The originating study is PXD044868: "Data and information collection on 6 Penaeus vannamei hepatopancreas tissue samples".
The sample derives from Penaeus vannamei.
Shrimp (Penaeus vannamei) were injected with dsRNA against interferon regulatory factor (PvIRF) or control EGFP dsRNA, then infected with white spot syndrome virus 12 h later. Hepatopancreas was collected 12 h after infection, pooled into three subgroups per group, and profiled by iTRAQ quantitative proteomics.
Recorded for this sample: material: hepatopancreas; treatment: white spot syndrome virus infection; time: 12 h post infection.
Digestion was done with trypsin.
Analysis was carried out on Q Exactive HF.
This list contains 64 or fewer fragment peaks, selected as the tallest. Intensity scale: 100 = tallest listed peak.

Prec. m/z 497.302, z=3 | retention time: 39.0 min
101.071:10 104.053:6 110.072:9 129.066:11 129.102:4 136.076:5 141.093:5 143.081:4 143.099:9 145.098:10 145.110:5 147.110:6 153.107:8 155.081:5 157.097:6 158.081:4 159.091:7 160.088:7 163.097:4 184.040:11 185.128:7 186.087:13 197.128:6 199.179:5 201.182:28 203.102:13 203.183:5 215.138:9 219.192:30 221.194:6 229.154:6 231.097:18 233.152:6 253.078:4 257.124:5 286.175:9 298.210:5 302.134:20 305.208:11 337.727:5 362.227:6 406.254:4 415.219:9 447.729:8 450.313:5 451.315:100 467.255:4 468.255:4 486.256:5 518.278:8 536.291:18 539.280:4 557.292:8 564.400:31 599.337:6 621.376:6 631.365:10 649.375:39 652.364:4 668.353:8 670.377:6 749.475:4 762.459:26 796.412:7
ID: TEALIAAAGQIK[iTRAQ8plex]
Match confidence: 99%
Next best: none
Formula: C59[13C]7H116N17[15N]O20
Calculated mass: 1488.8818 Da
Taxon: Penaeus vannamei
Neutral mass: 1488.884 Da
Residues the ladder does not order: T1-E2, I5-A6, G9-Q10
Explained peaks:
101.07 → immonium Q
203.10 → a2
231.10 → b2
257.12 → internal-AGQ
298.21 → internal-ALI
302.13 → b3
415.22 → b4
451.32 → y1
564.40 → y2
599.34 → b6
652.36 → b7-H2O
670.38 → b7
749.48 → y4